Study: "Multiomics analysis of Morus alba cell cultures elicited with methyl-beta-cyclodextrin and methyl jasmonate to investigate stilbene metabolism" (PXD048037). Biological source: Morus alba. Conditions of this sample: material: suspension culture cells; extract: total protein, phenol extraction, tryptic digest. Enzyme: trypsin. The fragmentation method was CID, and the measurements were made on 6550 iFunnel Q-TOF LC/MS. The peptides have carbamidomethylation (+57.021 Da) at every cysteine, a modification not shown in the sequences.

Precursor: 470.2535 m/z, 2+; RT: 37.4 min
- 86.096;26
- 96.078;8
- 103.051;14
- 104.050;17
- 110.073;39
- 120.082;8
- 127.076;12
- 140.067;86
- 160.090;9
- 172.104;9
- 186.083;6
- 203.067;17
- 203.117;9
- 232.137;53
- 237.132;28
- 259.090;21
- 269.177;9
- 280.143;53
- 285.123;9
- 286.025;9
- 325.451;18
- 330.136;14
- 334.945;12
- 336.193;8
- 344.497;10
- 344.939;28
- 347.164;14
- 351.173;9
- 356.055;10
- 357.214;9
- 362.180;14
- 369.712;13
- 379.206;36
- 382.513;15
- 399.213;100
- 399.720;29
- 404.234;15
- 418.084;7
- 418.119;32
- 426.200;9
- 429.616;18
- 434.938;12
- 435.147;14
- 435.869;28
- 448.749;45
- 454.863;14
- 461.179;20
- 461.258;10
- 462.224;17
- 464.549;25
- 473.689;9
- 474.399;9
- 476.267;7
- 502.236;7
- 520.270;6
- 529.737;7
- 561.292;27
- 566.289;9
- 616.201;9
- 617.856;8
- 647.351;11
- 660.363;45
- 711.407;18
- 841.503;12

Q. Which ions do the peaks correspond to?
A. 86.096 immonium L/I, 110.073 immonium H, 232.137 y2, 280.143 b2, 330.136 y3-NH3, 347.164 y3, 379.206 b3, 399.213 y7++, 561.292 y5, 660.363 y6

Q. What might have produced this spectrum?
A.
* (+43.01)-VHVLTDGR (90%)